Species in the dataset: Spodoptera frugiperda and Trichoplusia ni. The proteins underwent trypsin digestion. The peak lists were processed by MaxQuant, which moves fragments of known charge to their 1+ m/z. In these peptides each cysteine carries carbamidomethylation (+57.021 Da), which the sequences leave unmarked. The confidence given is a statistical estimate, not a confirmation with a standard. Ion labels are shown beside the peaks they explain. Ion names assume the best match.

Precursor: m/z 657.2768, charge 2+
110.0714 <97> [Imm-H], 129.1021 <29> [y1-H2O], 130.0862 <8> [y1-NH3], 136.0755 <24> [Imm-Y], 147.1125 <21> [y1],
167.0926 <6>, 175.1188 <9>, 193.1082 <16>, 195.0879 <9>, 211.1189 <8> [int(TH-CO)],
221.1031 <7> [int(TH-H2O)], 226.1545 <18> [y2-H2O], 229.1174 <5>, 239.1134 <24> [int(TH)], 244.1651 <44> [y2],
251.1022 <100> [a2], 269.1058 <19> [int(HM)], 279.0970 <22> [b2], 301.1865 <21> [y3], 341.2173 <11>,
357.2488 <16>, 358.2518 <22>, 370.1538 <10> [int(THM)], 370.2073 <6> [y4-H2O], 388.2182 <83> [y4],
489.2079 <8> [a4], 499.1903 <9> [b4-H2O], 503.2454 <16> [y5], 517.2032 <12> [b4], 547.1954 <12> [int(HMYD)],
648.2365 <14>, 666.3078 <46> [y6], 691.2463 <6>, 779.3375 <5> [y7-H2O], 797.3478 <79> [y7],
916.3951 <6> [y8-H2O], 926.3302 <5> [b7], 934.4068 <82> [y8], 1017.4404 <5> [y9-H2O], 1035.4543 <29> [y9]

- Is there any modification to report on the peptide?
  Nope.

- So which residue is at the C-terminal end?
  K, that is, lysine.

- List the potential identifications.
  DYTHMYDSGPK - 0.99

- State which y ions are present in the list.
  y1, y2, y3, y4, y5, y6, y7, y8 and y9.

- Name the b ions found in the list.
  b2, b4 and b7.

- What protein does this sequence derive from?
  Uncharacterized protein LOC118276713 (LOC118276713, A0A9R0EQH3, Spodoptera frugiperda), residues 77 to 87 (shared; other genes: 1).